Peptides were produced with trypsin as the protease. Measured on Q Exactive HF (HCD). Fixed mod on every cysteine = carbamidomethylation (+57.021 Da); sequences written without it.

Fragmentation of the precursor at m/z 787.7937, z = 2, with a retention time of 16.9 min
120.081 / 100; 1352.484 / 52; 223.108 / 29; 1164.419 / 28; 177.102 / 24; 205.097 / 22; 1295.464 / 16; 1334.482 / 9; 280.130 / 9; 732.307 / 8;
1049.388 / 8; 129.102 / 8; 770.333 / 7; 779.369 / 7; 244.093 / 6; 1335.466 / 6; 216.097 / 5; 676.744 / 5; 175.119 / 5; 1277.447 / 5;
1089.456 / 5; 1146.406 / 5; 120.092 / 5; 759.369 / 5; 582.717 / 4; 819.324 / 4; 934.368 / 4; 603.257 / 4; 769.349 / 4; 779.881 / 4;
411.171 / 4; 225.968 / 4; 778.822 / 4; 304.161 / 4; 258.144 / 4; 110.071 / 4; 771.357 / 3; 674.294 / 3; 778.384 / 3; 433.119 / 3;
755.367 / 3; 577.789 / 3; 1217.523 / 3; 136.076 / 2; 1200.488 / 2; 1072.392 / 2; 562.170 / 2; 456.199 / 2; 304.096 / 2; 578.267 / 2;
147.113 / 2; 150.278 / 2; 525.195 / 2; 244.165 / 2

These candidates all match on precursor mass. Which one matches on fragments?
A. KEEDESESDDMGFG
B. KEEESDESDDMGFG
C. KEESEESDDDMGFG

C, namely KEESEESDDDMGFG.

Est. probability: 0.99
What each peak is: F immonium = 120.081, y2-H2O = 205.097, y2 = 223.108, b2 = 258.144, y3 = 280.130, internal DMG = 304.096, y4 = 411.171, internal SDDD = 433.119, b9^2 = 525.195, b10^2 = 582.717, b5 = 603.257, b12^2 = 676.744, b6 = 732.307, b7 = 819.324, b8 = 934.368, b9 = 1049.388, b10-H2O = 1146.406, b10 = 1164.419, b11-H2O = 1277.447, b11 = 1295.464, b12-H2O = 1334.482, b12-NH3 = 1335.466, b12 = 1352.484